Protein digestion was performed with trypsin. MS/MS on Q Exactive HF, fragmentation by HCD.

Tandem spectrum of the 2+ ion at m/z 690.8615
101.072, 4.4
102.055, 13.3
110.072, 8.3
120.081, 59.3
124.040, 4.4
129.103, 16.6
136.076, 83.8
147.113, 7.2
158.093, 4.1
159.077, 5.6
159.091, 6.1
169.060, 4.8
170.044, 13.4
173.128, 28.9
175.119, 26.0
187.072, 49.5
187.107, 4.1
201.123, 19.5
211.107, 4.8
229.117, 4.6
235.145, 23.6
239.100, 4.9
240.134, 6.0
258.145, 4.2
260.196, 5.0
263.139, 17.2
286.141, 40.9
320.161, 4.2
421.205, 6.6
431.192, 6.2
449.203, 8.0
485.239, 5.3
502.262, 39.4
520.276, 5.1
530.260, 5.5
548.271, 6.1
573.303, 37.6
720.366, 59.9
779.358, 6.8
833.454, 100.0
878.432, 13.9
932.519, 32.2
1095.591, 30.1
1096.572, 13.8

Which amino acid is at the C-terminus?
R (arginine).

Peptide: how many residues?
12 amino acid residues.

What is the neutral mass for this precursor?
M = (m/z − 1.00728) × 2 = 1379.708 Da.

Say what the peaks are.
| m/z | ion |
|---|---|
| 102.055 | a1 |
| 120.081 | immonium F |
| 136.076 | immonium Y |
| 158.093 | y1-NH3 |
| 159.077 | a2 |
| 169.060 | b2-H2O |
| 175.119 | y1 |
| 187.072 | b2 |
| 235.145 | int VY-CO |
| 258.145 | a3 |
| 263.139 | int VY |
| 286.141 | b3 |
| 320.161 | int GVY |
| 421.205 | a4 |
| 431.192 | b4-H2O |
| 449.203 | b4 |
| 485.239 | y4-NH3 |
| 502.262 | y4 |
| 520.276 | a5 |
| 530.260 | b5-H2O |
| 548.271 | b5 |
| 573.303 | y5 |
| 720.366 | y6 |
| 833.454 | y7 |
| 932.519 | y8 |
| 1095.591 | y9 |

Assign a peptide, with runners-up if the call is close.
* EGVYVLFAPTER | 99%

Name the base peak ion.
The signal at m/z 833.454 corresponds to y7, namely the last 7 residues (LFAPTER), charge 1+.

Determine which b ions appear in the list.
b2, b3, b4 and b5.